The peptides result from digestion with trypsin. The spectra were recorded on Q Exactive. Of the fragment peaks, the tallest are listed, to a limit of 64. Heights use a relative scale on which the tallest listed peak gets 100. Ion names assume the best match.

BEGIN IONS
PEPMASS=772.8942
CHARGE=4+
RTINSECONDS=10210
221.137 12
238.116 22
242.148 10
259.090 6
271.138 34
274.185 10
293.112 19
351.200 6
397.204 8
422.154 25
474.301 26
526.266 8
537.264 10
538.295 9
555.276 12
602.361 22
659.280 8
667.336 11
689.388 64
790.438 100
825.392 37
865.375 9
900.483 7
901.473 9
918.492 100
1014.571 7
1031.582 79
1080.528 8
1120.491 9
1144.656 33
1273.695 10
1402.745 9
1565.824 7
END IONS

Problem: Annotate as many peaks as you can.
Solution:
242.148: int. LQ
259.090: int. EE
271.138: b3
274.185: y2
293.112: int. YE
397.204: int. PVAE
422.154: int. YEE
474.301: y4
538.295: b6
555.276: int. PVAEGT
602.361: y5
667.336: b7
689.388: y6
790.438: y7
900.483: y8-H2O
901.473: y8-NH3
918.492: y8
1031.582: y9
1080.528: b12
1144.656: y10
1273.695: y11
1402.745: y12
1565.824: y13

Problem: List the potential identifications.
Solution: AAQPVAEGTPASLGAAMYEEILQTSQSIVR
Estimated probability: 99%